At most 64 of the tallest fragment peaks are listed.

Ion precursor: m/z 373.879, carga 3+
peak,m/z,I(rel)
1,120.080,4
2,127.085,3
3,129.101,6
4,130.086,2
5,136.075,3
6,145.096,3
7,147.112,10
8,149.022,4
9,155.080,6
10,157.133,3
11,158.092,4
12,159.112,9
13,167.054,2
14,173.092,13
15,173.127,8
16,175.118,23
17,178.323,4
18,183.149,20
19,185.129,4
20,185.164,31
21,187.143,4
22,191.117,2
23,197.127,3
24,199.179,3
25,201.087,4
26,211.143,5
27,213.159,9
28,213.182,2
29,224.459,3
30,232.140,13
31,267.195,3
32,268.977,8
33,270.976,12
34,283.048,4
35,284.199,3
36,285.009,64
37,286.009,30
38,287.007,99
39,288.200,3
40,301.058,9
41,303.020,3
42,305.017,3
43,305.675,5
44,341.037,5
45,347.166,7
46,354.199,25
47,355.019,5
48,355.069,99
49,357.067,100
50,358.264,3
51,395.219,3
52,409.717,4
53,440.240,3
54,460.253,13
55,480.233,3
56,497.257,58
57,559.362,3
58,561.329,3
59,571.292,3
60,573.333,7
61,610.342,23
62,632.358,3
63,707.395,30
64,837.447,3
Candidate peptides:
- VIAEPLGGAHR	99%
PTMs: none
Formula: C49H82N16O14
Theoretical neutral mass: 1118.6196 Da
Cleavages seen: 7 of 10
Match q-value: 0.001
Residues the ladder does not order: V1-I2, G8-H10
Labelled peaks: 175.12 y1, 440.24 y4, 497.26 y5, 610.34 y6, 305.68 y6++, 707.40 y7, 354.20 y7++, 213.16 b2, 284.20 b3, 158.09 y1-NH3, 480.23 y5-NH3, 409.72 y8-H2O++, 185.16 a2

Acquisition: Proteins were cut into peptides with trypsin. Recorded with HCD fragmentation (instrument: LTQ Orbitrap Elite).